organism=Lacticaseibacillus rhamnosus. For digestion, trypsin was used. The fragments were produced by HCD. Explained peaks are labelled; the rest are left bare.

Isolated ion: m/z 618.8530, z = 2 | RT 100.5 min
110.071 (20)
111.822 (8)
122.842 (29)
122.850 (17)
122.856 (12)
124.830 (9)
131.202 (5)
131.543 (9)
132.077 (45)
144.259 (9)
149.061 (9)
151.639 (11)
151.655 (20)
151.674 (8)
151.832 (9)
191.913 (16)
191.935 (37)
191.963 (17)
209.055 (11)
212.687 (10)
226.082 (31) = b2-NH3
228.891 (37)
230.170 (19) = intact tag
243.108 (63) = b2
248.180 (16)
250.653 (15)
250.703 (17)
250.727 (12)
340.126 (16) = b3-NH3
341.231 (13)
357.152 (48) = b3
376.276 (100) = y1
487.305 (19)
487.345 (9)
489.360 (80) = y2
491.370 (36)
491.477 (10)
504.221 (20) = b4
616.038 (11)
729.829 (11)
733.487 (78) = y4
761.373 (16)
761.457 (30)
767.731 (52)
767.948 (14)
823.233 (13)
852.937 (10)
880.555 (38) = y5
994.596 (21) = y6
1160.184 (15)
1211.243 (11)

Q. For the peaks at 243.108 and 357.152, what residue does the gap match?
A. The step is 114.044; asparagine (N) has residue mass 114.043 and matches it.

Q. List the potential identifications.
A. NQNFLMIK(+229.16) 98%